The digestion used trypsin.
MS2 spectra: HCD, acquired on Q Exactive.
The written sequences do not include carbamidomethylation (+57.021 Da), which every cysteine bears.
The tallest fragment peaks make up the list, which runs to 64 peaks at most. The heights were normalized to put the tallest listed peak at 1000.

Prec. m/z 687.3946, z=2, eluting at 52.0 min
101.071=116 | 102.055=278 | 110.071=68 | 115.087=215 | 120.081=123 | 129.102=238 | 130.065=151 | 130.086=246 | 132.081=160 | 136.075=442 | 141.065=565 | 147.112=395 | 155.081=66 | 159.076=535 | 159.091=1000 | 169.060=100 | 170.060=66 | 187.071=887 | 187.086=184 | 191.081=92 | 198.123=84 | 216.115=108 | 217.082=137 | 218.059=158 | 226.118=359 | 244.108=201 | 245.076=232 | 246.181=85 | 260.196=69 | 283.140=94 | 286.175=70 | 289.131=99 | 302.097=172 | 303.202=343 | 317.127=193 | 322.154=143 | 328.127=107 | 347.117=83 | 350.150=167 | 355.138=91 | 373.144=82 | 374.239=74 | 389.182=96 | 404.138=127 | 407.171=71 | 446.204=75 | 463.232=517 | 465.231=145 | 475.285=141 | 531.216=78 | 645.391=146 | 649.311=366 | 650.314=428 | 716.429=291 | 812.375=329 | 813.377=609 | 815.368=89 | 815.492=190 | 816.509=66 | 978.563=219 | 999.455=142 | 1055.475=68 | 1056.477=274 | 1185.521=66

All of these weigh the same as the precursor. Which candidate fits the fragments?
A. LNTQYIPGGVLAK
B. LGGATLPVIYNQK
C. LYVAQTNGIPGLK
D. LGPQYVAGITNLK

D, LGPQYVAGITNLK. Ion matches (b and y): 1 for A, 1 for B, 2 for C and 8 for D.

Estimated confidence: high
Fragment annotation: {"101.071": "imm Q", "129.102": "y1-18", "130.086": "y1-17", "136.075": "imm Y", "147.112": "y1", "260.196": "y2", "374.239": "y3", "475.285": "y4", "645.391": "y6", "716.429": "y7", "815.492": "y8", "978.563": "y9"}